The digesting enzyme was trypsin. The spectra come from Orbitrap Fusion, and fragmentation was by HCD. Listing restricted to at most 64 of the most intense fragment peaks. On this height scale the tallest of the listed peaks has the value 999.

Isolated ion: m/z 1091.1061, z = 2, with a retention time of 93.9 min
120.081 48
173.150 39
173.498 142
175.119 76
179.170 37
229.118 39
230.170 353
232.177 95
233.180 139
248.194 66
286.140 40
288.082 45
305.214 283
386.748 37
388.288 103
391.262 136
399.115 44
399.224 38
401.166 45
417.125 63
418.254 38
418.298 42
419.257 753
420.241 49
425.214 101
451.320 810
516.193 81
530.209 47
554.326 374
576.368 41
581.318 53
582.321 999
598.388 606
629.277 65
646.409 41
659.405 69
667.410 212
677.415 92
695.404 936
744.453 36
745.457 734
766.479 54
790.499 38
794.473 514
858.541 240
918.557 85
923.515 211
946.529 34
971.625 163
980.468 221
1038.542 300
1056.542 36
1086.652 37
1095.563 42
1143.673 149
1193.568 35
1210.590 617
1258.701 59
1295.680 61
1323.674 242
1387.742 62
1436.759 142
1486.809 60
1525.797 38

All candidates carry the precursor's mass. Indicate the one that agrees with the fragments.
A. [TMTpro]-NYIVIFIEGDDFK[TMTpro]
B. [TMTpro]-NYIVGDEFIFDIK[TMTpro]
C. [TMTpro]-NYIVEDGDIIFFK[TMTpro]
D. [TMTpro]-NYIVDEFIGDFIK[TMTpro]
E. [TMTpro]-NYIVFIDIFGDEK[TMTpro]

Result: C, [TMTpro]-NYIVEDGDIIFFK[TMTpro]. Matched fragment ions of the b and y series: 8 for A, 9 for B, 20 for C, 9 for D and 7 for E.

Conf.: 99%
Ion assignments:
imm F: 120.081
VE internal: 229.118
GDI internal: 286.140
DGD internal: 288.082
tag ion: 305.214
a1: 391.262
GDII internal: 399.224
VEDG internal: 401.166
EDGD internal: 417.125
b1: 419.257
y1: 451.320
a2: 554.326
b2: 582.321
y2: 598.388
a3: 667.410
b3: 695.404
y3: 745.457
a4: 766.479
b4: 794.473
y4: 858.541
b5: 923.515
y5: 971.625
b6: 1038.542
y6: 1086.652
b7: 1095.563
y7: 1143.673
b8-NH3: 1193.568
b8: 1210.590
y8: 1258.701
a9: 1295.680
b9: 1323.674
y9: 1387.742
b10: 1436.759
y10: 1486.809